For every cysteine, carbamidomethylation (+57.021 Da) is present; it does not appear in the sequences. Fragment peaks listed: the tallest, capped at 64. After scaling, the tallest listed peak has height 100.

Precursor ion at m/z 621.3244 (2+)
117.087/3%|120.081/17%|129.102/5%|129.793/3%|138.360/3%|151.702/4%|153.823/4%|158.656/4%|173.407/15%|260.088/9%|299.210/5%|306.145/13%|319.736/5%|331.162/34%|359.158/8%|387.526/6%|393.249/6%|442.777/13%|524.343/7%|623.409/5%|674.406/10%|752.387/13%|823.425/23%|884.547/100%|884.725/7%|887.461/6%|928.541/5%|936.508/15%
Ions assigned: 120.08 imm F; 129.10 y1-H2O+; 306.15 b3+; 393.25 y3+; 752.39 y6+; 823.43 y7+; 936.51 y8+
Proposed peptide: TGFLATEQ(+0.98)FVK
Conf.: 85%
Alternative assignments: none of these - 15%
Mods: deamidation on Q8
Error: +0.2 ppm
Cleavages seen: 4 of 10
From protein: Ycf48-like protein (FEAC_01790, A0A0D8FZ06)
Residues: 412-422
Organism: Ferrimicrobium acidiphilum
Order not fixed by the main ion series: T1-F3, T6-Q8, F9-K11

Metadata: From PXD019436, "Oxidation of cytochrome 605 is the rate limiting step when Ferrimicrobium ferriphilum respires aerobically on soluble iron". The sample was obtained from Ferrimicrobium acidiphilum DSM 19497. Sample conditions: strain: DSM 19497; material: cells. Proteins were digested with trypsin. The spectra come from Orbitrap Fusion, and fragmentation was by HCD.